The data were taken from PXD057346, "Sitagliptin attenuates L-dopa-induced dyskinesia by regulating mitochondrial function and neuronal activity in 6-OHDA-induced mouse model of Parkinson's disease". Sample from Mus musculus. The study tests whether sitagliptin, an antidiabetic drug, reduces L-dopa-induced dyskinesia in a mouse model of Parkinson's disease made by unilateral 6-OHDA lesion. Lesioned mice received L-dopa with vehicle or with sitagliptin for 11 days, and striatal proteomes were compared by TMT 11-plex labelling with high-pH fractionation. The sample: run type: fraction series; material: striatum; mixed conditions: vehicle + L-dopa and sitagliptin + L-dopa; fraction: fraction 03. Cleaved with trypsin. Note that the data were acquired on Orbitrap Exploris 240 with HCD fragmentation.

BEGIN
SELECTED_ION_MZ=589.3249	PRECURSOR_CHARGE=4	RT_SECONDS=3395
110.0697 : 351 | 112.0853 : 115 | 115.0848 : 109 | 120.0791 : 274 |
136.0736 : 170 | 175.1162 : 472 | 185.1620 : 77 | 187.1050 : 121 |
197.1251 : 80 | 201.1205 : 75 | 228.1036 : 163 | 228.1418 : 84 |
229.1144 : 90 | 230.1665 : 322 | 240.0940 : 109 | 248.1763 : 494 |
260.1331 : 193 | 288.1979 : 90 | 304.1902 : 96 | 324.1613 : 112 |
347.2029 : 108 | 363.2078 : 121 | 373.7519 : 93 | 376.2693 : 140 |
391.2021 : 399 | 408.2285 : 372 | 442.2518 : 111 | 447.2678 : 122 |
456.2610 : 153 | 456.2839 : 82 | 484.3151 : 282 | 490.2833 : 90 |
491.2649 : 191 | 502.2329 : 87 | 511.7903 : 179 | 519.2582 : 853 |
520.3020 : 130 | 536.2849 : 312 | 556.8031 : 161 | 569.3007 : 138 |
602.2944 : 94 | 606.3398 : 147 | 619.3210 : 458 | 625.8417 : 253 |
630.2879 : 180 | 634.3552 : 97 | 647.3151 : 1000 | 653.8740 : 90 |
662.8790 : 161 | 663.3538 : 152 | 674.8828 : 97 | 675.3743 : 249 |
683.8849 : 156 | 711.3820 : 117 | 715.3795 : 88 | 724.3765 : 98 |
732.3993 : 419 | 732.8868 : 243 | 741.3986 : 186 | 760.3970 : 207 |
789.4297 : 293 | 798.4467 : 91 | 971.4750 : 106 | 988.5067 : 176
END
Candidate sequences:
1) RAYQQILDVLDENRRPVLR, near certain, 99%
Modified residues: none | Elemental formula: C102H172N34O30 | Theoretical neutral mass: 2353.2979 Da | Mass error: -11.6 ppm | Intensity explained: 66% | Bonds covered: 13 of 18 | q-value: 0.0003 | Source protein: Mitochondrial fission factor (Mff, Q6PCP5) | Protein positions: 186-204 | Species: Mus musculus | Observed mass: 2353.270 Da
Fragment annotation: 175.1162 -> y1 | 288.1979 -> y2 | 484.3151 -> y4 | 304.1902 -> y7+++ | 520.3020 -> y8++ | 347.2029 -> y8+++ | 634.3552 -> y10++ | 683.8849 -> y11++ | 456.2610 -> y11+++ | 741.3986 -> y12++ | 228.1418 -> b2 | 391.2021 -> b3 | 519.2582 -> b4 | 260.1331 -> b4++ | 647.3151 -> b5 | 324.1613 -> b5++ | 760.3970 -> b6 | 988.5067 -> b8 | 447.2678 -> y7-NH3++ | 511.7903 -> y8-NH3++ | 569.3007 -> y9-NH3++ | 625.8417 -> y10-NH3++ | 674.8828 -> y11-H2O++ | 675.3743 -> y11-NH3++ | 732.3993 -> y12-H2O++ | 732.8868 -> y12-NH3++ | 789.4297 -> y13-NH3++ | 502.2329 -> b4-NH3 | 630.2879 -> b5-NH3 | 971.4750 -> b8-NH3 | 363.2078 -> a3 | 491.2649 -> a4 | 619.3210 -> a5 | 197.1251 -> int. PV | 201.1205 -> int. LD-CO | 229.1144 -> int. LD | 112.0853 -> immonium R-NH3 | 136.0736 -> immonium Y